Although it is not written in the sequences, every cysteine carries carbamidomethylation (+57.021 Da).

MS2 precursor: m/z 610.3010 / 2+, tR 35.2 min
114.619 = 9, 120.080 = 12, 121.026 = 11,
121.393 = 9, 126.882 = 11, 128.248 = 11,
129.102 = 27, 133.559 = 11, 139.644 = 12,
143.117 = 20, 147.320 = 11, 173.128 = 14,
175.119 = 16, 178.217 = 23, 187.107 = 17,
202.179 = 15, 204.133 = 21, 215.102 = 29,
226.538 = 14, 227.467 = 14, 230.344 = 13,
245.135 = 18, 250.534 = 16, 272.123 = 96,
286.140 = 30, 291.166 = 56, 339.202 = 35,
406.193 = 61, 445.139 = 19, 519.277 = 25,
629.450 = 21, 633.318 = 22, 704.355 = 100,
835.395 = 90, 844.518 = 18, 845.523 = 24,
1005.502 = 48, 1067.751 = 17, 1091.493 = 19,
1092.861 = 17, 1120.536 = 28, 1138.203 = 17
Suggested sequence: VDGLMANLN[Deamidated]SGK, 99%
Calculated monoisotopic mass: 1218.5914 Da
Share of listed intensity explained: 59%
Protein: Mammalian cell entry related domain protein (Fjoh_4584, A5FB31)
Order not fixed by the main ion series: G11-K12
Assigned peaks: 129.10 (y1-H2O); 187.11 (a2); 204.13 (y2); 215.10 (b2); 272.12 (b3); 286.14 (internal DGL); 291.17 (y3); 406.19 (y4); 519.28 (y5); 633.32 (y6); 704.36 (y7); 835.40 (y8); 1005.50 (y10); 1120.54 (y11)

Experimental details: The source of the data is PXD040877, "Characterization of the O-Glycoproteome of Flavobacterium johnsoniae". The sample was prepared from Flavobacterium johnsoniae UW101. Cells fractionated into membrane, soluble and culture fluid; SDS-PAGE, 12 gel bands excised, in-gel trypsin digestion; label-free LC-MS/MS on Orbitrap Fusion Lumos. Sample conditions: strain: UW101; extract: SDS-PAGE gel bands, trypsin digest. The peptides come from proteins digested with trypsin. Spectra from Orbitrap Fusion Lumos.